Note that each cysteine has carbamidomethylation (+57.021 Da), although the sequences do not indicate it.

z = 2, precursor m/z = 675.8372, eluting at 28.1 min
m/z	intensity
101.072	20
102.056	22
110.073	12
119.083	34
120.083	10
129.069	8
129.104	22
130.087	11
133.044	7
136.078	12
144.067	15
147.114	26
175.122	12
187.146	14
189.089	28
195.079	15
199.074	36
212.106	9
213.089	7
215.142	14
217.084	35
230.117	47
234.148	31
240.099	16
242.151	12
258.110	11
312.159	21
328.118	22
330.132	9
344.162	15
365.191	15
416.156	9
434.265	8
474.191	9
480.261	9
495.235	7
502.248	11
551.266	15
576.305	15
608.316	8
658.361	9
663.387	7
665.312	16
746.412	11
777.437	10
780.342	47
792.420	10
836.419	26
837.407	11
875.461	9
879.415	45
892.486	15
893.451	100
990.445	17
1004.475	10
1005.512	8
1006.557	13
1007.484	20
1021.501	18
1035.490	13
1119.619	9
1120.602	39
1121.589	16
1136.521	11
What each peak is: y1 (175.12); y4 (480.26); y5 (608.32); y7 (836.42); y9 (1021.50); b2 (217.08); y9-NH3 (1004.48); b2-H2O (199.07); b3-H2O (312.16); a2 (189.09); immonium Q (101.07); immonium Y (136.08)
Candidate: DTLQGPMQAAYR (0.99)
PTMs: none; Elemental formula: C57H91N17O19S; Monoisotopic mass: 1349.6398 Da; Precursor error: +14.8 ppm; Intensity explained: 20%; Protein match: Enhancer of mRNA-decapping protein 4 (EDC4, Q6P2E9); Protein positions: 1104-1115; Neutral mass: 1349.660 Da; Specificity: one end was not made by the enzyme; Residues whose order the peaks leave open: D1-T2, Q4-G5, P6-M7, A9-Y11

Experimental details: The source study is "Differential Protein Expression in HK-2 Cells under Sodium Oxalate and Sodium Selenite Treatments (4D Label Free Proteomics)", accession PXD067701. The analysed material came from Homo sapiens. Sample details: strain: HK-2; material: cells; treatment: sodium oxalate. Digestion was done with trypsin. The spectra come from Q Exactive, and fragmentation was by HCD.